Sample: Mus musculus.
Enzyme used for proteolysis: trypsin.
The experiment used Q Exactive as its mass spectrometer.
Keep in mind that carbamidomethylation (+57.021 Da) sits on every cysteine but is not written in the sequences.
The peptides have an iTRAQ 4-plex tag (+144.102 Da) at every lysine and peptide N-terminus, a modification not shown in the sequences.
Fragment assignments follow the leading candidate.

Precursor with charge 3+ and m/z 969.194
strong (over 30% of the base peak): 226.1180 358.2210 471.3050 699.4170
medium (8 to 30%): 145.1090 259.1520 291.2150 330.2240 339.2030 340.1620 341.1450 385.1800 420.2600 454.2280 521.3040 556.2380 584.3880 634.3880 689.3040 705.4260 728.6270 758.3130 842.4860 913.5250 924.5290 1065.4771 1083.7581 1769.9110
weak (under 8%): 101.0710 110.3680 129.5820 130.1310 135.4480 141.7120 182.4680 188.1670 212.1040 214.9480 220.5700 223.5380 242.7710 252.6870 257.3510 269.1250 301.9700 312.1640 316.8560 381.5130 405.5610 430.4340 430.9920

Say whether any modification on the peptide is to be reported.
No, nothing to report.

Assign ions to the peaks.
291.2150 (y1), 420.2600 (y2), 521.3040 (y3), 634.3880 (y4), 705.4260 (y5), 842.4860 (y6), 913.5250 (y7), 1769.9110 (y17), 259.1520 (b1), 358.2210 (b2), 471.3050 (b3), 584.3880 (b4), 699.4170 (b5), 924.5290 (b7), 330.2240 (a2), 212.1040 (int. PGG), 226.1180 (int. PQ), 269.1250 (int. PGGG), 339.2030 (int. PQL), 340.1620 (int. PGGGA), 341.1450 (int. DPQ), 454.2280 (int. LDPQ), 101.0710 (Imm-Q), 145.1090 (cleaved tag)

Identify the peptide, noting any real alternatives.
NVLLDPQLVPGGGASEMAVAHALTEK, probability 0.99